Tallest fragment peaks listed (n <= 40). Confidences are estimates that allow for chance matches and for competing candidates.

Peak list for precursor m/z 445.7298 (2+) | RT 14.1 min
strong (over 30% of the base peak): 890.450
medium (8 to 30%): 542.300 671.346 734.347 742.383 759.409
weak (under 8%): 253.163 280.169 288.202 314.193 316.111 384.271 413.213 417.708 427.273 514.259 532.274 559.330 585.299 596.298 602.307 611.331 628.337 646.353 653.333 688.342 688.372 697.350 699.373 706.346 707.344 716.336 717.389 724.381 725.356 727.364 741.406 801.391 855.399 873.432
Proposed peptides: {"MAEDIRR": "99%"}
Monoisotopic mass: 889.4440 Da
Intensity explained: 73%
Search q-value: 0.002
Source protein: Ribose-phosphate pyrophosphokinase (prs, B8GZV1)
Precursor neutral mass: 889.445 Da
Termini: one end was not made by the enzyme
Order not shown by the fragments: D4-R6
Peak labels: 280.169 is y4^2+, 314.193 is y2-17, 316.111 is int AED, 427.273 is y3-17, 514.259 is int EDIR, 542.300 is y4-17, 559.330 is y4, 671.346 is y5-17, 688.342 is a6, 688.372 is y5, 716.336 is b6, 741.406 is y6-18, 742.383 is y6-17, 759.409 is y6, 890.450 is prec

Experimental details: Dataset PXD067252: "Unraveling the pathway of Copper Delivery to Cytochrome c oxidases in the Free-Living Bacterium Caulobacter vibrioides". Taxon: Caulobacter vibrioides NA1000. Sample conditions: strain: NA1000; material: whole cells. enzyme=trypsin. Which instrument? timsTOF Pro.